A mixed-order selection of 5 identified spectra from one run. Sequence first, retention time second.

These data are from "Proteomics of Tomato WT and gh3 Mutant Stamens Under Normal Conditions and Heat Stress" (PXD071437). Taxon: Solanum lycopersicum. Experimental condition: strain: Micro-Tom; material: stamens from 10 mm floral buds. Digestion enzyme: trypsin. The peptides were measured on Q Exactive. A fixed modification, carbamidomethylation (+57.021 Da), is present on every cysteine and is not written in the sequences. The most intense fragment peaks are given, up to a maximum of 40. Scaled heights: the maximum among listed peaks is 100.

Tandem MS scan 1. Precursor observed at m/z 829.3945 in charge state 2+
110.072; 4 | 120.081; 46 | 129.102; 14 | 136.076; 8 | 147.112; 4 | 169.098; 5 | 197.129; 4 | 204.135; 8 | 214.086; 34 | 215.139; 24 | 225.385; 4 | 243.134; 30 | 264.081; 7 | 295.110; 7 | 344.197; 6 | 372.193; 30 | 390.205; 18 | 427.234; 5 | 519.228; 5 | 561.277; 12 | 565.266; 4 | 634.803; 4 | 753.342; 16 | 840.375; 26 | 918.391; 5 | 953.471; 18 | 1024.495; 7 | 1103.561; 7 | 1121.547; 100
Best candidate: EIFM[Oxidation]PALSSTMTEGK [high, 99%]
Fragment matches:
110.072; 4 ? | 120.081; 46 immonium F | 129.102; 14 y1-H2O | 136.076; 8 ? | 147.112; 4 y1 | 169.098; 5 int PA | 197.129; 4 ? | 204.135; 8 y2 | 214.086; 34 ? | 215.139; 24 a2 | 225.385; 4 ? | 243.134; 30 b2 | 264.081; 7 ? | 295.110; 7 int FM[Oxidation] | 344.197; 6 ? | 372.193; 30 b3-H2O | 390.205; 18 b3 | 427.234; 5 ? | 519.228; 5 b4-H2O | 561.277; 12 y11^2 | 565.266; 4 y5 | 634.803; 4 y12^2 | 753.342; 16 y7 | 840.375; 26 y8 | 918.391; 5 ? | 953.471; 18 y9 | 1024.495; 7 y10 | 1103.561; 7 ? | 1121.547; 100 y11
Eluted at 66.5 min

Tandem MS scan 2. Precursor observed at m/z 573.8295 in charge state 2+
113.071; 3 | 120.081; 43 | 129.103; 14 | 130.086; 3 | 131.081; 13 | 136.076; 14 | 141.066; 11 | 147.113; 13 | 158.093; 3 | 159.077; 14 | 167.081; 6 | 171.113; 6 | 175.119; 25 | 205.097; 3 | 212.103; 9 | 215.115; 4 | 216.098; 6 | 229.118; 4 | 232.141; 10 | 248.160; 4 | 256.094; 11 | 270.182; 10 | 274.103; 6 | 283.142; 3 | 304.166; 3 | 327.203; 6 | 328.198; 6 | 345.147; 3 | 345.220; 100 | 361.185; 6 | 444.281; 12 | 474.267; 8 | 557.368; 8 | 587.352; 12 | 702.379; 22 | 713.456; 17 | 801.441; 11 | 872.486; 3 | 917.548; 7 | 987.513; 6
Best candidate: ASAGFGVIVPTK [high, 99%]
Fragment matches:
113.071; 3 ? | 120.081; 43 immonium F | 129.103; 14 y1-H2O | 130.086; 3 y1-NH3 | 131.081; 13 a2 | 136.076; 14 ? | 141.066; 11 b2-H2O | 147.113; 13 y1 | 158.093; 3 ? | 159.077; 14 b2 | 167.081; 6 ? | 171.113; 6 ? | 175.119; 25 ? | 205.097; 3 ? | 212.103; 9 b3-H2O | 215.115; 4 ? | 216.098; 6 int SAG | 229.118; 4 ? | 232.141; 10 ? | 248.160; 4 y2 | 256.094; 11 ? | 270.182; 10 int GVI | 274.103; 6 ? | 283.142; 3 ? | 304.166; 3 int FGV | 327.203; 6 y3-H2O | 328.198; 6 ? | 345.147; 3 ? | 345.220; 100 ? | 361.185; 6 int GFGV | 444.281; 12 y4 | 474.267; 8 ? | 557.368; 8 y5 | 587.352; 12 ? | 702.379; 22 ? | 713.456; 17 y7 | 801.441; 11 ? | 872.486; 3 ? | 917.548; 7 y9 | 987.513; 6 ?
Eluted at 62.5 min

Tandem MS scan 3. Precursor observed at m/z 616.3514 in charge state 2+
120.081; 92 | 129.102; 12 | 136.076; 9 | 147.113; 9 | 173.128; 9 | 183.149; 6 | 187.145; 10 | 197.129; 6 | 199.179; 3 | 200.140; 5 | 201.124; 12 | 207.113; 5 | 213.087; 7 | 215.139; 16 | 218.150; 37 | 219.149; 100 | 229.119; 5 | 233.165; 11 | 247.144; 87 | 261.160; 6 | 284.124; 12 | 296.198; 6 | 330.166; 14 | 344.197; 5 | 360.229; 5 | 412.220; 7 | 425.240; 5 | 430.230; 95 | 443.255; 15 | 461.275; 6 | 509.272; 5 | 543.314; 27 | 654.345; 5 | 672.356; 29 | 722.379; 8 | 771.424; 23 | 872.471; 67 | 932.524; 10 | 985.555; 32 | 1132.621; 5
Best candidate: VFITVELPDAK [high, 99%]
Fragment matches:
120.081; 92 immonium F | 129.102; 12 y1-H2O | 136.076; 9 ? | 147.113; 9 y1 | 173.128; 9 ? | 183.149; 6 ? | 187.145; 10 int IT-CO | 197.129; 6 int IT-H2O | 199.179; 3 ? | 200.140; 5 y2-H2O | 201.124; 12 y2-NH3 | 207.113; 5 ? | 213.087; 7 int PD | 215.139; 16 int IT | 218.150; 37 y2 | 219.149; 100 a2 | 229.119; 5 int VE | 233.165; 11 int FI-CO | 247.144; 87 b2 | 261.160; 6 int FI | 284.124; 12 int PDA | 296.198; 6 ? | 330.166; 14 int TVE | 344.197; 5 ? | 360.229; 5 b3 | 412.220; 7 y4-H2O | 425.240; 5 ? | 430.230; 95 y4 | 443.255; 15 ? | 461.275; 6 b4 | 509.272; 5 ? | 543.314; 27 y5 | 654.345; 5 y6-H2O | 672.356; 29 y6 | 722.379; 8 ? | 771.424; 23 y7 | 872.471; 67 y8 | 932.524; 10 ? | 985.555; 32 y9 | 1132.621; 5 y10
Eluted at 77.8 min

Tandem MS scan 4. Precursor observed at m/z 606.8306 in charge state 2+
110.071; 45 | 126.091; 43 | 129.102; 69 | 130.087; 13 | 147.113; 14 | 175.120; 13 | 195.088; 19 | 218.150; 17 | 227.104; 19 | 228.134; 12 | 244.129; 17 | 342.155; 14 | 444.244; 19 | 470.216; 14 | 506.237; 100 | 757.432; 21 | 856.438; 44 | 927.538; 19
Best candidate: KDLPEVSPEAK [fairly high, 90%]
Fragment matches:
110.071; 45 ? | 126.091; 43 ? | 129.102; 69 y1-H2O | 130.087; 13 y1-NH3 | 147.113; 14 y1 | 175.120; 13 ? | 195.088; 19 ? | 218.150; 17 y2 | 227.104; 19 b2-NH3 | 228.134; 12 ? | 244.129; 17 b2 | 342.155; 14 ? | 444.244; 19 y4 | 470.216; 14 ? | 506.237; 100 ? | 757.432; 21 ? | 856.438; 44 y8 | 927.538; 19 ?
Eluted at 34.2 min

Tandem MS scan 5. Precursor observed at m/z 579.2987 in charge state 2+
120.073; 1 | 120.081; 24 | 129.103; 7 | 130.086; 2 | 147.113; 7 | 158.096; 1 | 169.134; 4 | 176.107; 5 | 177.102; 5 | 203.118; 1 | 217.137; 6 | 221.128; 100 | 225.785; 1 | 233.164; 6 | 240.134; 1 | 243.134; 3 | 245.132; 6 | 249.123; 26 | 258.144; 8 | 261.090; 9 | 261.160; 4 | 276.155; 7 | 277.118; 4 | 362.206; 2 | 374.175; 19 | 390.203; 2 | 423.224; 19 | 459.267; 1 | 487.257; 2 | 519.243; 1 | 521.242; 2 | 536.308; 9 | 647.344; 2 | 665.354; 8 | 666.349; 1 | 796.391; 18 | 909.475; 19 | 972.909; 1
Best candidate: TFLMEIFEK [high, 99%]
Fragment matches:
120.073; 1 ? | 120.081; 24 immonium F | 129.103; 7 y1-H2O | 130.086; 2 y1-NH3 | 147.113; 7 y1 | 158.096; 1 ? | 169.134; 4 ? | 176.107; 5 ? | 177.102; 5 ? | 203.118; 1 ? | 217.137; 6 int LM-CO | 221.128; 100 a2 | 225.785; 1 ? | 233.164; 6 int FL-CO | 240.134; 1 ? | 243.134; 3 int EI | 245.132; 6 int LM | 249.123; 26 b2 | 258.144; 8 y2-H2O | 261.090; 9 int ME | 261.160; 4 int FL | 276.155; 7 y2 | 277.118; 4 int FE | 362.206; 2 b3 | 374.175; 19 int LME | 390.203; 2 int EIF | 423.224; 19 y3 | 459.267; 1 ? | 487.257; 2 int LMEI | 519.243; 1 int EIFE | 521.242; 2 int FLME | 536.308; 9 y4 | 647.344; 2 y5-H2O | 665.354; 8 y5 | 666.349; 1 ? | 796.391; 18 y6 | 909.475; 19 y7 | 972.909; 1 ?
Eluted at 95.2 min